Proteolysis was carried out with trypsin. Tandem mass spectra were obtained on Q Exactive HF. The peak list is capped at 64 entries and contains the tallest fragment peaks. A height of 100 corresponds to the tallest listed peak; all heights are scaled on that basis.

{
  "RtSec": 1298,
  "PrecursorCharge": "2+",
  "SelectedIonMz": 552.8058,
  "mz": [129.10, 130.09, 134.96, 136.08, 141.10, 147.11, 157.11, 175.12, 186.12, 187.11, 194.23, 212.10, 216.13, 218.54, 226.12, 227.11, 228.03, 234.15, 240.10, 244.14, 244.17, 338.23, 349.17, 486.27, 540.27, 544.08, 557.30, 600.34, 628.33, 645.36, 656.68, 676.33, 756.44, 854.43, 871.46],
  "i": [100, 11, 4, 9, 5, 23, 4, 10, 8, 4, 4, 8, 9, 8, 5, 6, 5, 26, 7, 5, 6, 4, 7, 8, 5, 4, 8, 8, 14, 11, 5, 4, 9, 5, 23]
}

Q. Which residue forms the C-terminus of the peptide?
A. K, lysine.

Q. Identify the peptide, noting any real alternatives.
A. SRLEAAKDSK, 0.99

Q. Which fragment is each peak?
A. y1+ +K 147.11 | y2+ +S 234.15 | y3+ +D 349.17 | b2+ +SR 244.14 | b4+ +LE 486.27 | b5+ +A 557.30 | b6+ +A 628.33 | b7+ +K 756.44 | b8+ +D 871.46 | y1-H2O+ 129.10 | y1-NH3+ 130.09 | y2-H2O+ 216.13 | b2-NH3+ 227.11 | b8-NH3+ 854.43 | a6+ 600.34

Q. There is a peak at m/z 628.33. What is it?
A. The peak at m/z 628.33 belongs to b6+, i.e. the first 6 residues (SRLEAA), charge 1+.

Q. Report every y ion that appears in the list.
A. y1, y2 and y3.